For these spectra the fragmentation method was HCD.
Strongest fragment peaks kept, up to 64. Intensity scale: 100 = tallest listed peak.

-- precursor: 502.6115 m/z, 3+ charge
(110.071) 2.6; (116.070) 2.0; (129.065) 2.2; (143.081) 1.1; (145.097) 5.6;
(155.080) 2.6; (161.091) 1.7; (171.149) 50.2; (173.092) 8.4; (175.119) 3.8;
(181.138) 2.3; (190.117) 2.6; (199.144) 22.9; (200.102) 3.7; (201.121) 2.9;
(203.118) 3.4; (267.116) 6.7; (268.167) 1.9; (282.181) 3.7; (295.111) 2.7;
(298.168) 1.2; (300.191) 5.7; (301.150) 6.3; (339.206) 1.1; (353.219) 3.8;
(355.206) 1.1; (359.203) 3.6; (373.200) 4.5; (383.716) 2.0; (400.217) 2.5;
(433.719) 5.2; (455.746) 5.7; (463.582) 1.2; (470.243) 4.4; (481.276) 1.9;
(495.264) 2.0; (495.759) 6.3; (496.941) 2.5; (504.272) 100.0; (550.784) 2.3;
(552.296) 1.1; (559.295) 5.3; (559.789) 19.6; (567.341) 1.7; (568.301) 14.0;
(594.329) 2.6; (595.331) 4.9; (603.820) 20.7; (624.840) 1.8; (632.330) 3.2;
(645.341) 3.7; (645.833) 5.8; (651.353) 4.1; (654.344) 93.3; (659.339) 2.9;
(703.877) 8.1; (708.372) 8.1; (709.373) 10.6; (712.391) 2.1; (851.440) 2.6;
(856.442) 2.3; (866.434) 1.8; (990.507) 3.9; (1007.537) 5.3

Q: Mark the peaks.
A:
175.119: y1
359.203: y3
355.206: y6++
383.716: y7++
455.746: y9++
1007.537: y10
504.272: y10++
568.301: y11++
603.820: y12++
654.344: y13++
703.877: y14++
199.144: b2
300.191: b3
595.331: y5-NH3
298.168: y5-NH3++
990.507: y10-NH3
495.264: y10-H2O++
495.759: y10-NH3++
559.295: y11-H2O++
559.789: y11-NH3++
645.341: y13-H2O++
645.833: y13-NH3++
282.181: b3-H2O
353.219: b4-H2O
481.276: b5-H2O
171.149: a2
145.097: internal TA-CO
155.080: internal PG
173.092: internal TA
200.102: internal AQ
201.121: internal VT
301.150: internal TAQ
400.217: internal VTAQ

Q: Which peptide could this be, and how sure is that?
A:
  VVTAQPGSGPPRPSR (99%)